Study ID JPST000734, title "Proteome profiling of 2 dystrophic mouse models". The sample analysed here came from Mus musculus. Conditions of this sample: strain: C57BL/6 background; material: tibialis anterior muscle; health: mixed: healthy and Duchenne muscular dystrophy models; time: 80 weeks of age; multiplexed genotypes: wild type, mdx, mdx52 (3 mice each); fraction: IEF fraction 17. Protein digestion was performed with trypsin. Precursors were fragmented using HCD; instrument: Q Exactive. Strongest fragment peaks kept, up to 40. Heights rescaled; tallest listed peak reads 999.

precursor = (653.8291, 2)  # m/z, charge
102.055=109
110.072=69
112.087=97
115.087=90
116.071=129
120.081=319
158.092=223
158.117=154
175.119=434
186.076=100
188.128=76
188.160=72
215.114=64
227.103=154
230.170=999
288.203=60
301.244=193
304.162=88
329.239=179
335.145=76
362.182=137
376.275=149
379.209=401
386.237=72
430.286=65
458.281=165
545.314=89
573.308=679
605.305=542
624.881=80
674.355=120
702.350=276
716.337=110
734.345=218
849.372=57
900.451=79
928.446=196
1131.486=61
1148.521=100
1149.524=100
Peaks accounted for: y1 +R at 175.119, y3 +FG at 379.209, y5 +PE at 605.305, y6 +E at 734.345, y7 +D at 849.372, b1 +[TMT6plex]-V at 329.239, b2 +E at 458.281, b3 +D at 573.308, b4 +E at 702.350, b6 +PE at 928.446, y1-NH3 at 158.092, y2-NH3 at 215.114, y3-NH3 at 362.182, y6-H2O at 716.337, a1 at 301.244, a2 at 430.286, a3 at 545.314, a4 at 674.355, a6 at 900.451, internal-EP at 227.103, imm E at 102.055, imm R-NH3 at 112.087, imm F at 120.081, cleaved tag at 230.170
Putative peptide: [TMT6plex]-VEDEPEFGR
Confidence in the match: secure
Modifications: a TMT 6/10/11-plex tag on the N-terminus | Monoisotopic mass: 1305.6404 Da | Matched intensity: 80% | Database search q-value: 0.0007 | Protein's organism: Mus musculus | Order not fixed by the main ion series: P5-E6, F7-G8